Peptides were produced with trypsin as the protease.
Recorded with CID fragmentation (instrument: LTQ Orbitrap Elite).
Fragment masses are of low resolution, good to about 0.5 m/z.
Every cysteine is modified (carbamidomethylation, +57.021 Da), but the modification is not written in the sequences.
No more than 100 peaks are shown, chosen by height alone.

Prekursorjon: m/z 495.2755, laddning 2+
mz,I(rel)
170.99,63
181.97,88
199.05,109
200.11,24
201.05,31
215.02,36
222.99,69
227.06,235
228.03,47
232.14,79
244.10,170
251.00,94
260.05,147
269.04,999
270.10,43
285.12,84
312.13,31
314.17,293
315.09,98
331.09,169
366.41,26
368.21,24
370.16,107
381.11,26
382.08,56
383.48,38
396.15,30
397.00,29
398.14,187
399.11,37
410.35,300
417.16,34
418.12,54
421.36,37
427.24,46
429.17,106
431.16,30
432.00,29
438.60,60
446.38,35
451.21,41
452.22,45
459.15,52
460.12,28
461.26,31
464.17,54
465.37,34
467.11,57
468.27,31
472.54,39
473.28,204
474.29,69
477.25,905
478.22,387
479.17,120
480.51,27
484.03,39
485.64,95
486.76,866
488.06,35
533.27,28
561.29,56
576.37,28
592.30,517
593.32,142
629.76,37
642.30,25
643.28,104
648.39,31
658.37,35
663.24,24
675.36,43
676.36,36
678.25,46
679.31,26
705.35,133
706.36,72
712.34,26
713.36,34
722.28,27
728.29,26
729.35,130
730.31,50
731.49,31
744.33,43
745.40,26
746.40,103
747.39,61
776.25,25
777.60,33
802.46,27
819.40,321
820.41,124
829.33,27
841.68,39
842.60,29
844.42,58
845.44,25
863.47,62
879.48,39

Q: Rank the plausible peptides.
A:
- GLNLYNAPK | 0.99

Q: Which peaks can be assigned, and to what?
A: 244.10 = y2 +PK, 429.17 = y4 +NA, 592.30 = y5 +Y, 705.35 = y6 +L, 819.40 = y7 +N, 410.35 = y7(2+), 170.99 = b2 +GL, 285.12 = b3 +N, 398.14 = b4 +L, 561.29 = b5 +Y, 675.36 = b6 +N, 746.40 = b7 +A, 227.06 = y2-NH3, 728.29 = b7-H2O, 729.35 = b7-NH3, 370.16 = a4, 399.11 = b4+i, 593.32 = y5+i, 706.36 = y6+i, 730.31 = b7-NH3+i, 747.39 = b7+i, 820.41 = y7+i

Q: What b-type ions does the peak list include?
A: b2, b3, b4, b5, b6 and b7.

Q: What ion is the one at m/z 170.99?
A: At m/z 170.99: b2, corresponding to the first 2 residues (GL), charge 1+.

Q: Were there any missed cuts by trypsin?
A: No.